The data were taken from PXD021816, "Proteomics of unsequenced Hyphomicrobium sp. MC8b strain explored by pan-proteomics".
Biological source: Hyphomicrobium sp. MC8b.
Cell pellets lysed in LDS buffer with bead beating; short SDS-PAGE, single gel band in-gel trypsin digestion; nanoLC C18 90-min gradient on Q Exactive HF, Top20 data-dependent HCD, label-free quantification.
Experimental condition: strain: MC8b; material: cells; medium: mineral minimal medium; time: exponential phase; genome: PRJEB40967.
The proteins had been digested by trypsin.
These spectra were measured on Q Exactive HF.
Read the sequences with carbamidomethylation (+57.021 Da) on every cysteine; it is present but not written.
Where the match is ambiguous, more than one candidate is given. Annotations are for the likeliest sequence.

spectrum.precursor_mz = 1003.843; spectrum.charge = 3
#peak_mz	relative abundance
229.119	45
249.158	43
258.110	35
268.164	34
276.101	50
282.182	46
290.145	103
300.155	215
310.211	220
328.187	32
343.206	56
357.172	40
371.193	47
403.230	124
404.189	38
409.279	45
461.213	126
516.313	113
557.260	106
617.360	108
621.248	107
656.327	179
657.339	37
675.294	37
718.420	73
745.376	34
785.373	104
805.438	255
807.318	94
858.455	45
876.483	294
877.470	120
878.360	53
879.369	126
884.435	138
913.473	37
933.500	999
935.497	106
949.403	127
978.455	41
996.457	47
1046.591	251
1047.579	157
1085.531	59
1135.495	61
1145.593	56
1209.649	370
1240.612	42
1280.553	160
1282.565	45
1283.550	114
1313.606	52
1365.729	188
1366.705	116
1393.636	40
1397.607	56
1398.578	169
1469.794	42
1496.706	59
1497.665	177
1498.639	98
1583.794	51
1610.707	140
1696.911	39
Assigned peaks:
y2 +DR: 290.145
y3 +I: 403.230
y4 +I: 516.313
y5 +T: 617.360
y6 +T: 718.420
y7 +S: 805.438
y8 +A: 876.483
y9 +G: 933.500
y10 +L: 1046.591
y11 +Y: 1209.649
y13 +GV: 1365.729
y15 +SM: 1583.794
y16 +L: 1696.911
b3 +AEV: 300.155
b4 +A: 371.193
b6 +EG: 557.260
b7 +V: 656.327
b8 +E: 785.373
b9 +V: 884.435
b14: 1313.606
y8-18: 858.455
EV internal: 229.119
AEG internal: 258.110
SMG internal: 276.101
VEV internal: 328.187
Potential peptides:
* AEVAEGVEVGEGSVLSMGVYLGASTTIIDR | 99%
Calculated monoisotopic mass: 3008.5012 Da
Explained intensity: 56%
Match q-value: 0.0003
Precursor neutral mass: 3008.507 Da
Order taken from the database: A1-V3, E5-G6, G10-V14, S16-M17, G18-V19, D29-R30